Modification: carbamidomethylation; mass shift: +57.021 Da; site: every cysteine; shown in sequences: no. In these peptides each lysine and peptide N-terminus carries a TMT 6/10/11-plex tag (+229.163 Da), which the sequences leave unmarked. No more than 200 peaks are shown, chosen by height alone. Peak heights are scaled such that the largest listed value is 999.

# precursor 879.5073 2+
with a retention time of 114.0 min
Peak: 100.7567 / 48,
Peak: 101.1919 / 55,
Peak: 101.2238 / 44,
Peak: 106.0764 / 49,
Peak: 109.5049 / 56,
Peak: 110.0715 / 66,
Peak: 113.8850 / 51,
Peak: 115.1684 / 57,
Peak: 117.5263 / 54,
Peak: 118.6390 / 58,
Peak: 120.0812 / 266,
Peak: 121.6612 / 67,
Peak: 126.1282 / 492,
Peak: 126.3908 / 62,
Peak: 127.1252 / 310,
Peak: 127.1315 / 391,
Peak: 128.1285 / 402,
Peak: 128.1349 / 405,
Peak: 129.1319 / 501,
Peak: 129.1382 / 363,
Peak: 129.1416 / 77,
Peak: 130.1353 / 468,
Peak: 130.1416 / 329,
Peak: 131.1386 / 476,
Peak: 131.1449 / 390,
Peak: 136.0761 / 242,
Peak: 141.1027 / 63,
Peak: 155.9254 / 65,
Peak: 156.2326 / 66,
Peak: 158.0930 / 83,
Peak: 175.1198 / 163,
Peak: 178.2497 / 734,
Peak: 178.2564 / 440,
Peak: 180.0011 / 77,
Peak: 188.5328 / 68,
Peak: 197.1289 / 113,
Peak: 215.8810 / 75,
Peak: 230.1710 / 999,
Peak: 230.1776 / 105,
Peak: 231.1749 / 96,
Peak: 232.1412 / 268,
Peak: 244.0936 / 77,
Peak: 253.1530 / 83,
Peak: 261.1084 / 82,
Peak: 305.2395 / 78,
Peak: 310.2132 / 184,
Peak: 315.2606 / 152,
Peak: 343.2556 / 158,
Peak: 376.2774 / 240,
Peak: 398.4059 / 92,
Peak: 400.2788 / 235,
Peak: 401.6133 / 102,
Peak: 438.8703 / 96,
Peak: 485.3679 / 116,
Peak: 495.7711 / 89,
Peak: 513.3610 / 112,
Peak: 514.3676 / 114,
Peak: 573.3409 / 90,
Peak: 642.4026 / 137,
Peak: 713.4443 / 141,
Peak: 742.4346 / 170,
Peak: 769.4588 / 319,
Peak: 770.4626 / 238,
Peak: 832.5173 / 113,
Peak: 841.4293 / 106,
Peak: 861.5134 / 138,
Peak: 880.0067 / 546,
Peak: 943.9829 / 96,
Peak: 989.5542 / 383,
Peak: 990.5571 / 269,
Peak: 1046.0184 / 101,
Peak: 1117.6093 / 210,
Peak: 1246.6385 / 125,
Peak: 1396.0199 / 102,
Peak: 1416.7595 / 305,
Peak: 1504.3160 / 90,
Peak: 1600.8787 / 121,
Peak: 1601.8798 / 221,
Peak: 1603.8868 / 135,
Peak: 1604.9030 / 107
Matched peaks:
175.1198  y1 +R
232.1412  y2 +G
573.3409  y5 +LVE
769.4588  y7 +PV
343.2556  b1 +L
400.2788  b2 +G
513.3610  b3 +I
642.4026  b4 +Q(+0.98)
713.4443  b5 +A
989.5542  b7 +FE
158.0930  y1-NH3
315.2606  a1
485.3679  a3
310.2132  internal PVL
120.0812  immonium F
230.1710  tag ion
126.1282  reporter
127.1252  reporter
127.1315  reporter
128.1285  reporter
128.1349  reporter
129.1319  reporter
129.1382  reporter
129.1416  reporter
130.1353  reporter
130.1416  reporter
131.1386  reporter
131.1449  reporter
231.1749  tag ion isotope
770.4626  y7 isotope
990.5571  b7 isotope
What it could be:
1. LGIQ(+0.98)AFEPVLVEGR (confidence 0.99)
Modified residues: deamidation on Q4
Elemental formula: C78[13C]4H133N18[15N]O23
Monoisotopic mass: 1756.9926 Da
Precursor mass error: +4.2 ppm
Explained intensity: 58%
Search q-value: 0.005
Protein: DNA-directed RNA polymerase subunit beta' (rpoC, Q250N9)
Taxon: Desulfitobacterium hafniense
Precursor neutral mass: 1757.000 Da
Stretches of unproven order: F6-E7, P8-V9, L10-E12

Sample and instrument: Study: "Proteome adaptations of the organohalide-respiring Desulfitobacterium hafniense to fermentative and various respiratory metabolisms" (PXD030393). The biological source of the sample is Desulfitobacterium hafniense DCB-2. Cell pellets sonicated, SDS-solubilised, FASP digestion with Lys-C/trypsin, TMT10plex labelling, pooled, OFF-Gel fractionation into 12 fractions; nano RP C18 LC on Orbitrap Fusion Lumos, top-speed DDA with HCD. Protein cleavage by trypsin. The measurements used Orbitrap Fusion Lumos as the mass spectrometer and HCD for fragmentation.